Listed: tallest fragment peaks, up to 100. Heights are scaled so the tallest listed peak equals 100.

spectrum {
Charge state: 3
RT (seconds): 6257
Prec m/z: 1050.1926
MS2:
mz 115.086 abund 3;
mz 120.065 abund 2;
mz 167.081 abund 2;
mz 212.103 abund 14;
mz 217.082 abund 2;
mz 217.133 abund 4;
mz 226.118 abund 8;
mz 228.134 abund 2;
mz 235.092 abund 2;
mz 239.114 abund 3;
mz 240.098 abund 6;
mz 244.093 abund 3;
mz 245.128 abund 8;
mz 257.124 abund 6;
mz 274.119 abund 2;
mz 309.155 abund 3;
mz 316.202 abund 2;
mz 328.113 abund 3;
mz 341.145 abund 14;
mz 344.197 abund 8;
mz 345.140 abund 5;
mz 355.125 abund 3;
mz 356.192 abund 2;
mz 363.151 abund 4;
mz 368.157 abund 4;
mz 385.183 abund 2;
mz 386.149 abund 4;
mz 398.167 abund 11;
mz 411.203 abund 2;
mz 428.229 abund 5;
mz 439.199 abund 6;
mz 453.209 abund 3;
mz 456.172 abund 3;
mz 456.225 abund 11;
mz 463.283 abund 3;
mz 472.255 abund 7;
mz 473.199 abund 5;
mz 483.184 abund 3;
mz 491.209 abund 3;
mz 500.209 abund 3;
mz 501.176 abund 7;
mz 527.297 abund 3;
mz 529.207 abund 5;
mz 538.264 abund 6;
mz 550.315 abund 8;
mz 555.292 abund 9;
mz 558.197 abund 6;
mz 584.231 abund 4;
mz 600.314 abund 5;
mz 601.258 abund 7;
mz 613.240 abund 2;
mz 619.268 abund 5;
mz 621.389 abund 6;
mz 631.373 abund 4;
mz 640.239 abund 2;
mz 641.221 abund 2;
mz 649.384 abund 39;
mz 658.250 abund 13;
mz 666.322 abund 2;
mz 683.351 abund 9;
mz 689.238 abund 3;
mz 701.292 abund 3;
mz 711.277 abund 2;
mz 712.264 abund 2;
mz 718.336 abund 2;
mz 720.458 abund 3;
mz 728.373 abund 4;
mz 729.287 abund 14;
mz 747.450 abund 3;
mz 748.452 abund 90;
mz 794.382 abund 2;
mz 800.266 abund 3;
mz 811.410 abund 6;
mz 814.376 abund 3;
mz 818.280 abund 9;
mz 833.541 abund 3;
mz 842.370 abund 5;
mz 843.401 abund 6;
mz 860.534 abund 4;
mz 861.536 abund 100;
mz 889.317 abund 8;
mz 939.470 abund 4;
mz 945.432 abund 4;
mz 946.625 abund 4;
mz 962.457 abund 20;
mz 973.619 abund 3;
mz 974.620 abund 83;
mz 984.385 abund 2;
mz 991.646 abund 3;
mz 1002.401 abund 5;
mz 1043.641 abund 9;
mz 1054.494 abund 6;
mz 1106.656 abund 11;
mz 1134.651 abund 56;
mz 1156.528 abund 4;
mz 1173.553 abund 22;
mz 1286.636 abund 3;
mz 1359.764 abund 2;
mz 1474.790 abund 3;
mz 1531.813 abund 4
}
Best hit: (+304.21)-GTSVVLIC(+57.02)PQDGMEAIPNPFVQQQDT
Chance of being right: 99%
Modifications: a TMTpro tag on the N-terminus and carbamidomethylation on C8; Elemental formula: C130[13C]7H219N33[15N]2O45S2; Monoisotopic mass: 3147.5541 Da; Error: +0.6 ppm; Share of listed intensity explained: 79%; Backbone bonds with an ion: 19 of 25; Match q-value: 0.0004; Neutral mass: 3147.556 Da
Peak assignments: y1 (120.065), PN internal (212.103), y2-H2O (217.082), PF-CO internal (217.133), PQ internal (226.118), VQ internal (228.134), y2 (235.092), QD internal (244.093), PF internal (245.128), QQ internal (257.124), PNP internal (309.155), PQD internal (341.145), PFV internal (344.197), y3-H2O (345.140), VQQ internal (356.192), y3 (363.151), QQQ internal (385.183), C(+57.02)PQ internal (386.149), PQDG internal (398.167), PNPF internal (456.225), b2 (463.283), PFVQ internal (472.255), y4-H2O (473.199), y4 (491.209), QQQD internal (500.209), C(+57.02)PQD internal (501.176), PQDGM internal (529.207), b3 (550.315), PNPFV internal (555.292), PFVQQ internal (600.314), y5-H2O (601.258), y5 (619.268), a4 (621.389), b4-H2O (631.373), b4 (649.384), PQDGME internal (658.250), PNPFVQ internal (683.351), y6 (718.336), a5 (720.458), PFVQQQ internal (728.373), b5 (748.452), a6 (833.541), b6 (861.536), y8-NH3 (945.432), a7 (946.625), y8 (962.457), b7 (974.620), a8 (1106.656), b8 (1134.651), y10-NH3 (1156.528), y10 (1173.553), y11 (1286.636), b10 (1359.764), b11 (1474.790), b12 (1531.813)

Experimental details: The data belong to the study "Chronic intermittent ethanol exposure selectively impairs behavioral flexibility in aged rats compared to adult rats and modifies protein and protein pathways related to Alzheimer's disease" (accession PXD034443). Sampled organism(s): Rattus norvegicus. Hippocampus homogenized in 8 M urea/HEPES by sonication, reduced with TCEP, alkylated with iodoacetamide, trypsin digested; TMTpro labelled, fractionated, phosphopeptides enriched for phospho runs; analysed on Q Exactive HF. Recorded for this sample: material: hippocampus; time: aged (70 weeks old at start); tmt mix: ethanol gavage and water gavage rats; fraction: 2. Digestion enzyme: trypsin. Spectra were acquired on Q Exactive HF.